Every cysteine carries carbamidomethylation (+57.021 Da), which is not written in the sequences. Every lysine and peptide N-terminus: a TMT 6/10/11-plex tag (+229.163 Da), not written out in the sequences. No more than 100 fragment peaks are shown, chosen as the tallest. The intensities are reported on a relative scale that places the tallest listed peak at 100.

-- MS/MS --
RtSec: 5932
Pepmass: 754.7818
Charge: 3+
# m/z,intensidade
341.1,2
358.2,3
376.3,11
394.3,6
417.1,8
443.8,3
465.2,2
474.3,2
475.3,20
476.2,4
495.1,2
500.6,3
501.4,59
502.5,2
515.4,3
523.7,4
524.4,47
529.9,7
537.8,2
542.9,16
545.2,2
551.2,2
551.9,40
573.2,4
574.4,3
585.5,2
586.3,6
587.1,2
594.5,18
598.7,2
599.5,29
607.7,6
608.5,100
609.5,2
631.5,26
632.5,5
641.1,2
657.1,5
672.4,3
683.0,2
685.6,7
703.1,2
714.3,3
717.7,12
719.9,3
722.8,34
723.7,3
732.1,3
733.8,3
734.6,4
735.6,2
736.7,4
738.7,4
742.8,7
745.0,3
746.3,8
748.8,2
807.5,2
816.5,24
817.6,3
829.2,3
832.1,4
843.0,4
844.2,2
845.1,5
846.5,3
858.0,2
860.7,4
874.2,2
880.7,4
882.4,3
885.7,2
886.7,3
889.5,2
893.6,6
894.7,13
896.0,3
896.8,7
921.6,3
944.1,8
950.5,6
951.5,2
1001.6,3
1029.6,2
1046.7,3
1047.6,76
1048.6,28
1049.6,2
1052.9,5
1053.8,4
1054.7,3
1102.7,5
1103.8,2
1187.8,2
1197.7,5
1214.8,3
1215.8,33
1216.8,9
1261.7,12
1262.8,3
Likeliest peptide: KAEVN(deam)TIPGFDGVVK
Confidence: 99%
Next best: none close
Formula: C95[13C]12H175N20[15N]3O29
Monoisotopic mass: 2261.3240 Da
Mass error: -0.2 ppm
Bond coverage: 8 of 14
Observed mass: 2261.324 Da
Labelled peaks: y1 = 376.3, y2 = 475.3, y4 = 631.5, y6 = 893.6, y7 = 950.5, y8 = 1047.6, y8^2+ = 524.4, y10 = 1261.7, b5 = 1001.6, b5^2+ = 501.4, b6 = 1102.7, b6^2+ = 551.9, b7 = 1215.8, b7^2+ = 608.5, b11^2+ = 816.5, b13^2+ = 894.7, b6-H2O^2+ = 542.9, b7-H2O^2+ = 599.5, y2 M+1 = 476.2, y4 M+1 = 632.5, y7 M+1 = 951.5, y8 M+1 = 1048.6, b6 M+1 = 1103.8, b7 M+1 = 1216.8, y10 M+1 = 1262.8

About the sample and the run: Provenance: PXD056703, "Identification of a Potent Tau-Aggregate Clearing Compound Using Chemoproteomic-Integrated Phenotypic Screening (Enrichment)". The sample was prepared from Homo sapiens. Recorded for this sample: strain: SH-SY5Y; material: cell lysate; extract: streptavidin enrichment of probe-labelled proteins. Protease for the digest: trypsin. Fragmentation: CID; instrument: Orbitrap Fusion Lumos. Fragment masses are of low resolution, good to about 0.5 m/z.